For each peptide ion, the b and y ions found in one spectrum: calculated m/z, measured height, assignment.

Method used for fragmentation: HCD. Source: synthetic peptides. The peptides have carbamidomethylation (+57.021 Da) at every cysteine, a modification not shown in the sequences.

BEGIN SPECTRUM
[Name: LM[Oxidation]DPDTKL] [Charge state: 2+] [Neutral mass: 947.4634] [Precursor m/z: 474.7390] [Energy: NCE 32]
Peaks
132.102, 9% = y1
260.197, 26% = y2
261.127, 22% = b2
287.166, 3% = y5^2
361.245, 42% = y3
376.154, 41% = b3
409.192, 3% = b7^2
418.197, 7% = y7^2
476.271, 7% = y4
573.324, 100% = y5
588.233, 9% = b5
688.351, 39% = y6
817.376, 4% = b7
835.387, 32% = y7
END SPECTRUM

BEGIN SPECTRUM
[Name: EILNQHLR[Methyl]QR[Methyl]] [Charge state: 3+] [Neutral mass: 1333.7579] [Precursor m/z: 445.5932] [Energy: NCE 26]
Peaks
189.135, 1% = y1
243.134, 4% = b2
244.159, 1% = y3^2
300.701, 4% = y4^2
369.230, 10% = y5^2
433.259, 20% = y6^2
490.281, 72% = y7^2
509.793, 2% = b8^2
546.823, 100% = y8^2
603.365, 4% = y9^2
END SPECTRUM

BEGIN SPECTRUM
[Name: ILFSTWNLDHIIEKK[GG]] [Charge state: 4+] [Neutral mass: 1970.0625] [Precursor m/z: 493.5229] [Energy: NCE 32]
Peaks
227.175, 49% = b2
261.156, 40% = y1
374.244, 16% = b3
389.251, 38% = y2
441.264, 16% = y6^2
498.777, 29% = y7^2
518.293, 32% = y3
555.319, 37% = y8^2
612.341, 100% = y9^2
631.377, 50% = y4
705.380, 11% = y10^2
744.461, 38% = y5
755.904, 31% = y11^2
799.420, 45% = y12^2
996.547, 16% = y7
END SPECTRUM

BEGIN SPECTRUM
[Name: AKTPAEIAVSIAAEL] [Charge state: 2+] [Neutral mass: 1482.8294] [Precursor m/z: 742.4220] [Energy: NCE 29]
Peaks
132.102, 77% = y1
200.139, 61% = b2
261.145, 90% = y2
301.187, 35% = b3
332.182, 48% = y3
391.724, 13% = b8^2
403.219, 32% = y4
469.277, 10% = b5
484.774, 42% = b10^2
516.303, 16% = y5
541.316, 35% = b11^2
598.320, 42% = b6
603.335, 35% = y6
612.353, 32% = b13^2
676.875, 35% = b14^2
711.404, 74% = b7
773.440, 16% = y8
782.441, 61% = b8
881.509, 100% = b9
886.524, 19% = y9
968.541, 84% = b10
1081.625, 52% = b11
1086.604, 29% = y11
1223.699, 81% = b13
1352.742, 19% = b14
END SPECTRUM

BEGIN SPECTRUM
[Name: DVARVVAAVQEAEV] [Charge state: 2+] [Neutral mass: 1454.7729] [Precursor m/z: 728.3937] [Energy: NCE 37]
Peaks
118.086, 6% = y1
215.103, 3% = b2
247.129, 4% = y2
318.166, 2% = y3
356.211, 6% = b7^2
391.730, 21% = b8^2
441.264, 8% = b9^2
442.241, 8% = b4
447.209, 1% = y4
541.309, 6% = b5
569.814, 7% = b11^2
575.267, 1% = y5
640.378, 18% = b6
711.415, 28% = b7
782.452, 100% = b8
881.520, 72% = b9
1009.579, 26% = b10
1138.621, 21% = b11
1209.659, 7% = b12
1338.701, 2% = b13
END SPECTRUM

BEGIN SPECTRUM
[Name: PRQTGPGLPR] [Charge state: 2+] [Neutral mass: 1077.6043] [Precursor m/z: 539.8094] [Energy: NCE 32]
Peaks
175.119, 24% = y1
254.161, 38% = b2
272.172, 22% = y2
347.685, 4% = b7^2
382.220, 4% = b3
385.256, 2% = y3
404.227, 6% = b8^2
442.277, 1% = y4
452.754, 2% = b9^2
483.267, 10% = b4
491.283, 11% = y9^2
539.330, 100% = y5
596.352, 16% = y6
637.342, 1% = b6
694.363, 14% = b7
697.399, 18% = y7
807.447, 48% = b8
825.458, 41% = y8
904.500, 7% = b9
END SPECTRUM

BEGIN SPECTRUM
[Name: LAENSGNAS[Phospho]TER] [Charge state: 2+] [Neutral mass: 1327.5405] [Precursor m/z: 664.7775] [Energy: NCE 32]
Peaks
175.119, 17% = y1
185.128, 100% = b2
304.162, 16% = y2
314.171, 27% = b3
405.209, 29% = y3
451.174, 11% = y8^2
572.208, 25% = y4
643.245, 13% = y5
814.309, 56% = y7
901.341, 49% = y8
1015.384, 36% = y9
1144.427, 13% = y10
END SPECTRUM

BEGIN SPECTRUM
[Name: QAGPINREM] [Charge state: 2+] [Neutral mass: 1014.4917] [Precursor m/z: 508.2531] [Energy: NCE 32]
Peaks
150.058, 7% = y1
200.103, 13% = b2
257.124, 4% = b3
380.195, 27% = y6^2
408.705, 4% = y7^2
433.728, 14% = b8^2
435.202, 11% = y3
549.245, 77% = y4
662.329, 31% = y5
759.382, 37% = y6
816.403, 100% = y7
887.440, 20% = y8
END SPECTRUM

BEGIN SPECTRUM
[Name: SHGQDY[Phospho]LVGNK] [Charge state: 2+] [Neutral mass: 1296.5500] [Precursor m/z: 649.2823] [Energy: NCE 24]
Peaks
147.113, 9% = y1
225.098, 87% = b2
261.156, 3% = y2
282.120, 8% = b3
318.177, 32% = y3
410.178, 7% = b4
417.246, 6% = y4
525.205, 10% = b5
537.237, 2% = y9^2
605.766, 23% = y10^2
768.235, 3% = b6
773.359, 12% = y6
881.319, 10% = b7
888.386, 9% = y7
980.387, 35% = b8
1037.409, 7% = b9
1073.466, 100% = y9
1151.452, 7% = b10
END SPECTRUM